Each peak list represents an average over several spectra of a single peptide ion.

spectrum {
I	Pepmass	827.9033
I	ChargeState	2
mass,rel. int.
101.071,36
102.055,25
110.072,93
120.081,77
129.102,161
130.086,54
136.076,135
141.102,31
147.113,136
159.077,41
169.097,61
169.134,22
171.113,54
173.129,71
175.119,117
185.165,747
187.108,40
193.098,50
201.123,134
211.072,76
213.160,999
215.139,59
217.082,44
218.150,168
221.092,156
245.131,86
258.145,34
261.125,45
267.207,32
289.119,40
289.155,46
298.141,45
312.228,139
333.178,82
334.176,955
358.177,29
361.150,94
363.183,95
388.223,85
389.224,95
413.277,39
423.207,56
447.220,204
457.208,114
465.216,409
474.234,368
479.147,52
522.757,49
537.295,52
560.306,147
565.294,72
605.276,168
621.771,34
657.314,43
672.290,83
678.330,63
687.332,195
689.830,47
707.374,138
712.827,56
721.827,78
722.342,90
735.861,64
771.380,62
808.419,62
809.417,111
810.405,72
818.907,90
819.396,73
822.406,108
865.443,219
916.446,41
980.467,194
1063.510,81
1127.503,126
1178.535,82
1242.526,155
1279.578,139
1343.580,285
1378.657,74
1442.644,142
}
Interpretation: VIVTDM(ox)DGTFLNDAK [99%]
PTMs: oxidation on M6; Intensity explained: 52%; Protein: Sugar phosphatase YbiV (ybiV, P75792); Protein positions: 5-19; Order taken from the database: V1-I2
What each peak is:
| m/z | ion |
|---|---|
| 120.081 | imm. F |
| 129.102 | y1-H2O+ |
| 130.086 | y1-NH3+ |
| 147.113 | y1+ |
| 159.077 | internal-GT |
| 185.165 | a2+ |
| 201.123 | y2-NH3+ |
| 213.160 | b2+ |
| 217.082 | internal-TD |
| 218.150 | y2+ |
| 312.228 | b3+ |
| 333.178 | y3+ |
| 413.277 | b4+ |
| 447.220 | y4+ |
| 479.147 | internal-TDM(ox)D |
| 560.306 | y5+ |
| 621.771 | y11++ |
| 672.290 | y12++ |
| 689.830 | y13-CH4SO++ |
| 707.374 | y6+ |
| 712.827 | y13-H2O++ |
| 721.827 | y13++ |
| 808.419 | y7+ |
| 819.396 | prec-NH3++ |
| 865.443 | y8+ |
| 980.467 | y9+ |
| 1063.510 | y10-CH4SO+ |
| 1127.503 | y10+ |
| 1178.535 | y11-CH4SO+ |
| 1242.526 | y11+ |
| 1279.578 | y12-CH4SO+ |
| 1343.580 | y12+ |
| 1378.657 | y13-CH4SO+ |
| 1442.644 | y13+ |

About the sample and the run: The sample was sourced from Escherichia coli. Fragmentation = HCD.